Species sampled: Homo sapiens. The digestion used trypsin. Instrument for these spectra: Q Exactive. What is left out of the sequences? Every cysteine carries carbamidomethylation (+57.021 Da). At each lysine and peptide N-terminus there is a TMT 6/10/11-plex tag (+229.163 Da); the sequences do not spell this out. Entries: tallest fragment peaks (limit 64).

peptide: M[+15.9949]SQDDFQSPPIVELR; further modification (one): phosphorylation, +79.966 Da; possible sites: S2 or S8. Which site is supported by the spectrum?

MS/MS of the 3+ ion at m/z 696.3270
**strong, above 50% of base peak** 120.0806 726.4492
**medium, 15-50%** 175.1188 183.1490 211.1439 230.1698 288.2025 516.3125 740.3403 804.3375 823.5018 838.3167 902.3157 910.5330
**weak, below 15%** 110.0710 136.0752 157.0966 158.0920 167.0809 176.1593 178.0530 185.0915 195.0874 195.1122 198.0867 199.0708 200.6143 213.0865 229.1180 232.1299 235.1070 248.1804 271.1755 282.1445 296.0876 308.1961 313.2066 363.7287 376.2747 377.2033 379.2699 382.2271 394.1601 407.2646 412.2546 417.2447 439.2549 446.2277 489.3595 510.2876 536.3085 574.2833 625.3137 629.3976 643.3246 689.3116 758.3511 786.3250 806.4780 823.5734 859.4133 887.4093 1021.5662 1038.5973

b5 at 902.3157, y8 at 910.5330 and y9 at 1038.5973 will fit S2 but will not fit S8. Position of the modification: S2. Written out: M[+15.9949]S[+79.9663]QDDFQSPPIVELR.

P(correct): 0.99
Fragment annotation:
- immonium F, 120.0806
- y6, 726.4492
- y7, 823.5018
- y2, 288.2025
- tag ion, 230.1698
- y8, 910.5330
- internal-PI-CO, 183.1490
- internal-PI, 211.1439
- y1, 175.1188
- b5-H3PO4, 804.3375
- y4, 516.3125
- b5, 902.3157
- b5-CH4SO, 838.3167
- y5, 629.3976
- b3-H3PO4, 574.2833
- b1, 377.2033
- internal-PPIV, 407.2646
- b2-H3PO4, 446.2277
- internal-SP-CO, 157.0966
- internal-PPIVE, 536.3085
- y1-NH3, 158.0920
- internal-PIVE, 439.2549
- y7(2+), 412.2546
- y9-NH3, 1021.5662
- internal-SP, 185.0915
- internal-PPI, 308.1961
- internal-VE, 229.1180
- y3, 417.2447
- y7-NH3, 806.4780
- y6(2+), 363.7287
- internal-SP-H2O, 167.0809
- internal-SPP, 282.1445
- y2-NH3, 271.1755
- y3-NH3(2+), 200.6143
- y9, 1038.5973
- internal-PP, 195.1122
- b4-H3PO4, 689.3116